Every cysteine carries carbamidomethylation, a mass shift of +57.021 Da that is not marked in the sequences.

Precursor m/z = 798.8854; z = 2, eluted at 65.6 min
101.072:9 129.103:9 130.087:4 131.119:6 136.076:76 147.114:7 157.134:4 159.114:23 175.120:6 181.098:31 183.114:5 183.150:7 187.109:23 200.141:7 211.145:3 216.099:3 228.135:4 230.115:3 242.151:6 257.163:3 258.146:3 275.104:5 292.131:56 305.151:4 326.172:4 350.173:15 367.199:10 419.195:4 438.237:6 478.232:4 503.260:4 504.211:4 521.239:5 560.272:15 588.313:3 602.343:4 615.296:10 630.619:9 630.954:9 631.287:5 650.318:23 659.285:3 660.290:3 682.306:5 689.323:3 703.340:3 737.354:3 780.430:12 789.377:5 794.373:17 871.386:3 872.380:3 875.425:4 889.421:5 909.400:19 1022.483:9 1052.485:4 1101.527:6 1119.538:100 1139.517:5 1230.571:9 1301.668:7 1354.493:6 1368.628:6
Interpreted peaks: 147.114: y1 +K, 438.237: y3 +YQ, 650.318: y5 +PD, 737.354: y6 +S, 794.373: y7 +G, 909.400: y8 +D, 1022.483: y9 +I, 1119.538: y10 +P, 560.272: y10^2+, 187.109: b2 +SV, 350.173: b3 +Y, 478.232: b4 +Q, 129.103: y1-H2O, 130.087: y1-NH3, 257.163: y2-H2O, 258.146: y2-NH3, 1101.527: y10-H2O, 1230.571: y11-NH3, 615.296: y11-H2O^2+, 159.114: a2, 183.150: internal-PI-CO, 211.145: internal-PI, 292.131: internal-YQ, 326.172: internal-PID, 504.211: internal-PDYQ, 101.072: Q immonium, 136.076: Y immonium
Match: SVYQPIDGSPDYQK
Certainty: 99%
PTMs: none; Molecular formula: C71H105N17O25; Precursor mass error: +5.9 ppm; Matched intensity: 69%; Organism: Homo sapiens; Measured neutral mass: 1595.756 Da

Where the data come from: Organism: Homo sapiens. Experimental condition: material: saliva; clinical group: healthy; fraction: 1. The fragments were produced by HCD.